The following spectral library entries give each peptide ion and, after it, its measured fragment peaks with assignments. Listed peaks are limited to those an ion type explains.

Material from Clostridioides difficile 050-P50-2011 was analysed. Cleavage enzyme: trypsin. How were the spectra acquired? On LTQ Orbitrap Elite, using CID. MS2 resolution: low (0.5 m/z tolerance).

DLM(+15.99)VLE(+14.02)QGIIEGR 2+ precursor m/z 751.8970
587.31/1.00 <y5>
916.63/0.68 <b8>
915.71/0.41 <y8>
772.49/0.30 <y7>
917.54/0.28 <b8 iso1>
731.43/0.27 <b6>
1029.67/0.25 <b9>
474.32/0.24 <y4>
644.36/0.18 <y6>
1028.71/0.14 <y9>
361.27/0.12 <y3>
1127.71/0.12 <y10>
How sure: high

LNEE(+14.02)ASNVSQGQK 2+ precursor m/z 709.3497
847.56/1.00 <y8>
547.25/0.88 <y5>
918.52/0.83 <y9>
595.83/0.57 <y11^2>
658.06/0.56 <b6>
571.26/0.40 <b5>
646.27/0.40 <y6>
848.43/0.32 <y8 iso1>
760.39/0.29 <y7>
1190.71/0.28 <y11>
1086.65/0.27 <b10>
700.35/0.27 <parent-18^2>
357.18/0.26 <b3>
653.09/0.24 <y12^2>
1061.66/0.23 <y10>
1271.54/0.20 <b12>
1272.66/0.20 <b12 iso1>
332.21/0.18 <y3>
1191.56/0.17 <y11 iso1>
919.66/0.16 <y9 iso1>
How sure: high